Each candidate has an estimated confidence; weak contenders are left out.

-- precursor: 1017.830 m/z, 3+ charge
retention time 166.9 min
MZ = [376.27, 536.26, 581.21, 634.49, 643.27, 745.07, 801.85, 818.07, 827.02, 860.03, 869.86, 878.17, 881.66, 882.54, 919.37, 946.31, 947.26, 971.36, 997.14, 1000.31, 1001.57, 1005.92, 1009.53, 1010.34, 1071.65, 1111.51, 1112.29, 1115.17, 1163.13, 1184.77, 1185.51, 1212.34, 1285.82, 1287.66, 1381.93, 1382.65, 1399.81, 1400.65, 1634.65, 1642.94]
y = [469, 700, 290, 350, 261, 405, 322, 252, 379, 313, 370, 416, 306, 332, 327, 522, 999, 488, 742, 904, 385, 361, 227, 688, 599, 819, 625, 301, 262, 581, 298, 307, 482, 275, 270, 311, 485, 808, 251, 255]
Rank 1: (tmt)-NWEEVLALTNPEEWTPNAM(ox)YAATR, probability 0.90
Modifications: a TMT 6/10/11-plex tag on the N-terminus and oxidation on M19
Explained intensity: 35%
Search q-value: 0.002
From protein: Cell adhesion protein byn-1 (PAPYR_10882, A0ABQ8U7N8)
Species: Paratrimastix pyriformis
Matched peaks:
y5	581.21
b9^2+	643.27
y14-H2O^2+	818.07
y14^2+	827.02
b13^2+	878.17
b14^2+	971.36
y9	1010.34
b7	1071.65
y10	1111.51
b8	1184.77
b9	1285.82
b10-H2O	1381.93
b10	1399.81
y14-H2O	1634.65

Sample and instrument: Sampled organism(s): Paratrimastix pyriformis. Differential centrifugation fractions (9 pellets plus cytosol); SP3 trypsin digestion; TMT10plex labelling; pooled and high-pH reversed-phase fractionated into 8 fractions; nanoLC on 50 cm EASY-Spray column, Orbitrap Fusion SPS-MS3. The sample: material: cells; tmt channels: differential centrifugation subcellular fractions (LOPIT). enzyme=trypsin. The instrument was Orbitrap Fusion, and the fragmentation method was CID. MS2 resolution: low (0.5 m/z tolerance).